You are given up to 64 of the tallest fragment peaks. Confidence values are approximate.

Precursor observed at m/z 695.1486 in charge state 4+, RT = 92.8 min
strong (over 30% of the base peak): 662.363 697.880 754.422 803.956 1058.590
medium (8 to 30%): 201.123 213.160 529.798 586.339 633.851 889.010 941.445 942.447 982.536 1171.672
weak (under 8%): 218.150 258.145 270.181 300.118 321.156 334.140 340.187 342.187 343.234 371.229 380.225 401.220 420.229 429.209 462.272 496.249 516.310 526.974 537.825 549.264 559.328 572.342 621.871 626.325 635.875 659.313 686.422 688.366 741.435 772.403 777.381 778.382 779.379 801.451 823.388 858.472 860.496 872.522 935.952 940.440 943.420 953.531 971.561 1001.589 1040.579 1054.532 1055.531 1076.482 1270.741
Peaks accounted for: {"y4": 496.249, "y5": 659.313, "y6": 772.403, "y8": 982.536, "y11²⁺": 633.851, "y12²⁺": 662.363, "y13²⁺": 697.880, "y14²⁺": 754.422, "y15²⁺": 803.956, "y16²⁺": 860.496, "y17²⁺": 889.010, "y18²⁺": 953.531, "b2": 201.123, "b3": 258.145, "b4": 371.229, "b7²⁺": 380.225, "b8": 872.522, "b10": 1058.590, "b10²⁺": 529.798, "b11": 1171.672, "b11²⁺": 586.339, "b12": 1270.741, "b12²⁺": 635.875, "y2-NH3": 321.156, "b7-H2O": 741.435, "b10-H2O": 1040.579, "a4": 343.234, "internal IV": 213.160, "internal GIV": 270.181, "internal PLE": 340.187, "internal GGAR": 342.187, "internal GLKY": 462.272}
Peptide: SLGLKYPLEGIVIAGGARPIIYGTYR (confidence 99%)
Elemental formula: C130H209N33O34 | Monoisotopic mass: 2776.5640 Da | Share of listed intensity explained: 79% | Bond coverage: 16 of 25 | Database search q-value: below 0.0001 | Protein's organism: Myxococcus xanthus

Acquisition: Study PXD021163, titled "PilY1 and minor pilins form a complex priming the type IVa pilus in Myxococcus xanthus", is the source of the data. Derived from Myxococcus xanthus DK 1622. Cleavage enzyme: trypsin. Data were collected on Q Exactive.